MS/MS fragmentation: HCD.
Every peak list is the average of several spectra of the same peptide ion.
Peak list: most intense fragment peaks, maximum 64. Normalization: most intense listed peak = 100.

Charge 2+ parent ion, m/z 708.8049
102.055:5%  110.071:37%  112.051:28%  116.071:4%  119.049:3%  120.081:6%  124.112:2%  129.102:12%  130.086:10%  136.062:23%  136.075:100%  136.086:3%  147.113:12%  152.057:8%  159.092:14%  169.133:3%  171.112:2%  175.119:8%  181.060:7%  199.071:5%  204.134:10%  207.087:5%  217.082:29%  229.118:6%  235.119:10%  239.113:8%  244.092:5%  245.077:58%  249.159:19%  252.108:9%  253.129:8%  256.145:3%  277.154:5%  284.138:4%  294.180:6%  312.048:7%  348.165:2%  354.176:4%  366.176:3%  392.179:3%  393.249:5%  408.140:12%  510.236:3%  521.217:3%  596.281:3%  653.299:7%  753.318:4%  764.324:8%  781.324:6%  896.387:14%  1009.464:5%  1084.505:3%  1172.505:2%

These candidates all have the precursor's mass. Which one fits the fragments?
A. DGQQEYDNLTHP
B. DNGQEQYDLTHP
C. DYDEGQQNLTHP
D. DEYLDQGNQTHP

(D)
Compare the matched b and y ions: 3 for A, 3 for B, 3 for C and 10 for D.

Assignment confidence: firm
Fragment matches: 102.055 is imm(E) | 110.071 is imm(H) | 116.071 is y1 | 136.075 is imm(Y) | 217.082 is a2 | 229.118 is internal LD | 235.119 is y2-H2O | 239.113 is internal TH | 244.092 is internal DQ | 245.077 is b2 | 249.159 is internal YL-CO | 253.129 is y2 | 277.154 is internal YL | 354.176 is y3 | 392.179 is internal YLD | 408.140 is b3 | 521.217 is b4 | 596.281 is y5 | 653.299 is y6 | 896.387 is y8 | 1009.464 is y9